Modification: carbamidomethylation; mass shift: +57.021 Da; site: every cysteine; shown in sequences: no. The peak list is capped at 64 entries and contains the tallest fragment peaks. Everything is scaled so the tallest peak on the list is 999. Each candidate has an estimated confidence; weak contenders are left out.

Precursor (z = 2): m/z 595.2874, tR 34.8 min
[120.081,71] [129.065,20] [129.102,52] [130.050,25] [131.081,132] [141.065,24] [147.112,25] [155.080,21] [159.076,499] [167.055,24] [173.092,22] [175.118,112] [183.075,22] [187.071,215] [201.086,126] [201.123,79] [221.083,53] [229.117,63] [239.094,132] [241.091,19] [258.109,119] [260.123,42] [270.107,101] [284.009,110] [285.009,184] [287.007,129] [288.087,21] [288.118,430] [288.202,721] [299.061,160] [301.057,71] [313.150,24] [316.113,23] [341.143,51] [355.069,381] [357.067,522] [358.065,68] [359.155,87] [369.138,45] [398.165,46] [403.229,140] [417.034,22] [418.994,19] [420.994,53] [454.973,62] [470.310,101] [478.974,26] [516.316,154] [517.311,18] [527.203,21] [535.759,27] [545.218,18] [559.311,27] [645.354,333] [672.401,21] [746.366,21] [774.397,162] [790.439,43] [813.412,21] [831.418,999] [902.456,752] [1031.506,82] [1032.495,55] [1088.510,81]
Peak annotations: 175.118 y1 +R, 288.202 y2 +L, 403.229 y3 +D, 516.316 y4 +L, 645.354 y5 +E, 774.397 y6 +E, 831.418 y7 +G, 902.456 y8 +A, 1031.506 y9 +E, 1088.510 y10 +G, 159.076 b2 +TG, 288.118 b3 +E, 359.155 b4 +A, 545.218 b6 +GE, 813.412 y7-H2O, 535.759 y10-H2O++, 141.065 b2-H2O, 270.107 b3-H2O, 341.143 b4-H2O, 398.165 b5-H2O, 527.203 b6-H2O, 131.081 a2, 260.123 a3, 129.065 AG internal, 173.092 EA-CO internal, 183.075 EA-H2O internal, 187.071 GE internal, 201.086 EA internal, 201.123 LD-CO internal, 229.117 LD internal, 258.109 GEA internal, 316.113 GEE internal
Suggested sequence: TGEAGEELDLR
Conf.: high
Calculated mass: 1188.5622 Da
Mass error: -1.7 ppm
Residues whose order the peaks leave open: none

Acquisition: The sample comes from Homo sapiens. The data were collected using HCD fragmentation.